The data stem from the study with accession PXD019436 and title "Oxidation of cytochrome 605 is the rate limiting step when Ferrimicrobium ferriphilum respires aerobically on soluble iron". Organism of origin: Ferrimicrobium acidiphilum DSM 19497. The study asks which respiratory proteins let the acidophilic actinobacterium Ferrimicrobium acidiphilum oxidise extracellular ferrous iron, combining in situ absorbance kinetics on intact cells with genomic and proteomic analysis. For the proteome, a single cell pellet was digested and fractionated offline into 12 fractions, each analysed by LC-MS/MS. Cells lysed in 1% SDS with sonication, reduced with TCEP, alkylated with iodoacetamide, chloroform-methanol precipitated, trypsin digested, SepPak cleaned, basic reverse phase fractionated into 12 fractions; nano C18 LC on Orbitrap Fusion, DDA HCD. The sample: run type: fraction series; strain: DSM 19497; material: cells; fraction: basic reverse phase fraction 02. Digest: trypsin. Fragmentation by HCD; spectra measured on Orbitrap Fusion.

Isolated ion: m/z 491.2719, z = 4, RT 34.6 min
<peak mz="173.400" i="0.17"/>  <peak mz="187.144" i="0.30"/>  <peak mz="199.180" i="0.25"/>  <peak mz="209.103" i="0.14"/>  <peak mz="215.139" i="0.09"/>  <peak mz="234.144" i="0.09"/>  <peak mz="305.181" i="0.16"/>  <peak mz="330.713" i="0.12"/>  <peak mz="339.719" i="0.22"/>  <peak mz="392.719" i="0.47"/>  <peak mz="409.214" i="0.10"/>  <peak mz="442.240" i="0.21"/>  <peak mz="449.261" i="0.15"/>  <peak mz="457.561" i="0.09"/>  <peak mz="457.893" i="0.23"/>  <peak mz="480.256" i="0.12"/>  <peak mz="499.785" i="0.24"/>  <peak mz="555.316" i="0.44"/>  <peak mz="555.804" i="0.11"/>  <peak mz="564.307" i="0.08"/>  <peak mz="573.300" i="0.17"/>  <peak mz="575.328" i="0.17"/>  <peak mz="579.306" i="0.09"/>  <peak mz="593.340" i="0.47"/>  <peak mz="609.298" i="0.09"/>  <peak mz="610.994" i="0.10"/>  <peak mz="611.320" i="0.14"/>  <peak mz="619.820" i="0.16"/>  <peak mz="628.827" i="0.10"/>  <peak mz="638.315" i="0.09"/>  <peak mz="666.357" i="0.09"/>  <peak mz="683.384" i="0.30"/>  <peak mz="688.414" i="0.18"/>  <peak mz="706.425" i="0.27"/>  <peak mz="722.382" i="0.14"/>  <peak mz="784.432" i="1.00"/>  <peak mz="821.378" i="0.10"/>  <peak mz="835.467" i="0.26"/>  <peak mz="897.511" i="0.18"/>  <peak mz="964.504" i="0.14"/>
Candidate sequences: {"LIAHGTIEETITQLHASK": "99%"}
Molecular formula: C86H144N24O28
Theoretical neutral mass: 1961.0582 Da
Error: +0.2 ppm
Backbone bonds with an ion: 11 of 17
From protein: RNA polymerase-associated protein RapA (rapA, A0A0D8FVN3)
Species: Ferrimicrobium acidiphilum
Annotation:
187.144  TI-CO internal
199.180  a2+
209.103  AH internal
215.139  TI internal
234.144  y2+
305.181  y3+
392.719  y7++
442.240  y4+
449.261  y8++
480.256  TQLH internal
499.785  y9++
564.307  y10++
575.328  b6-H2O+
579.306  y16+++
593.340  b6+
619.820  y11-H2O++
628.827  y11++
666.357  y6-NH3+
683.384  y6+
688.414  b7-H2O+
706.425  b7+
784.432  y7+
835.467  b8+
897.511  y8+
964.504  b9+